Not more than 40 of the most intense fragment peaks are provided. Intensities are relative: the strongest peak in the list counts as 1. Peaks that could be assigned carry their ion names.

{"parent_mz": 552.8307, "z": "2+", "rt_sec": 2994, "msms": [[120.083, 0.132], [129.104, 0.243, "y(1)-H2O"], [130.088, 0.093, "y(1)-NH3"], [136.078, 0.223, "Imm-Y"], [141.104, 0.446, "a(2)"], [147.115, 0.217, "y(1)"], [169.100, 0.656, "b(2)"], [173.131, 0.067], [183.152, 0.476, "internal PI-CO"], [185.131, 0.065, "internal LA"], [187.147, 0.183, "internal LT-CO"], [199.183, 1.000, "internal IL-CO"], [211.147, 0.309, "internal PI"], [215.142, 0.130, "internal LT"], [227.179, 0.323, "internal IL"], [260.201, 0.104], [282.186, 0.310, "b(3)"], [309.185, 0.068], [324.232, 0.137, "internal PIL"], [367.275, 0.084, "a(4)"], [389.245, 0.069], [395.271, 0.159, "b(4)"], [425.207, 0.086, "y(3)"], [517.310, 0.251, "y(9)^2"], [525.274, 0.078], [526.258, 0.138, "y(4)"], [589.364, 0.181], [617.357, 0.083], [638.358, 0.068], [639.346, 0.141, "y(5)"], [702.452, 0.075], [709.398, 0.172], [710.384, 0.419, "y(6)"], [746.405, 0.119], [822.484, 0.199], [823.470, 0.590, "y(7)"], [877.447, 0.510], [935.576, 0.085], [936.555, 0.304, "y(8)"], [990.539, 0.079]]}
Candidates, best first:
- APILALTYN[Deamidated]K (98%)
PTMs: deamidation on N9 | Formula: C52H85N11O15 | Calculated monoisotopic mass: 1103.6227 Da | Cleavages seen: 8 of 9 | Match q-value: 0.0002 | Source protein: Pyruvate kinase (pyk, A0A1D2LXA8) | Protein positions: 396-405 | Neutral mass: 1103.647 Da

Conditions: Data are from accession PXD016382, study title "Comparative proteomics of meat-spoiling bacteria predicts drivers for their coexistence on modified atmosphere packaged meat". The sample: material: bacterial cells; medium: meat simulation medium; time: exponential growth phase. Digestion was done with trypsin. Instrument = Q Exactive HF-X; fragmentation = HCD.